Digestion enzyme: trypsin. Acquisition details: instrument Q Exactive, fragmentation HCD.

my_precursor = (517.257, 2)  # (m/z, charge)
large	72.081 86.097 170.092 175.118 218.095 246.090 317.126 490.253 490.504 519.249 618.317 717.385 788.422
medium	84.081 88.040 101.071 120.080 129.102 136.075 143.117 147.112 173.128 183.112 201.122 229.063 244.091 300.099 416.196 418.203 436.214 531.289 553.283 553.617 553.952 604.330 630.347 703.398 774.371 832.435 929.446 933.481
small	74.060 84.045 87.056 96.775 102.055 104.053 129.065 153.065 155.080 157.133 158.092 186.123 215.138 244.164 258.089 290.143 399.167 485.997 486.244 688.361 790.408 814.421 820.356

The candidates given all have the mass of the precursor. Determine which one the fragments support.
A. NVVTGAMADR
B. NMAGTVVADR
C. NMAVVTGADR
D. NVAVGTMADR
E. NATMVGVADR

C = NMAVVTGADR. b and y ions matched in the spectrum: 2 for A, 6 for B, 10 for C, 2 for D and 2 for E.

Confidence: 0.99
Fragment matches: 175.118: y1; 290.143: y2; 418.203: y4; 519.249: y5; 618.317: y6; 717.385: y7; 788.422: y8; 246.090: b2; 317.126: b3; 416.196: b4; 158.092: y1-NH3; 229.063: b2-NH3; 300.099: b3-NH3; 399.167: b4-NH3; 87.056: a1; 218.095: a2; 101.071: int GA-CO; 129.065: int GA; 173.128: int VT-CO; 183.112: int VT-H2O; 201.122: int VT; 244.091: int GAD; 72.081: immonium V; 74.060: immonium T; 88.040: immonium D; 104.053: immonium M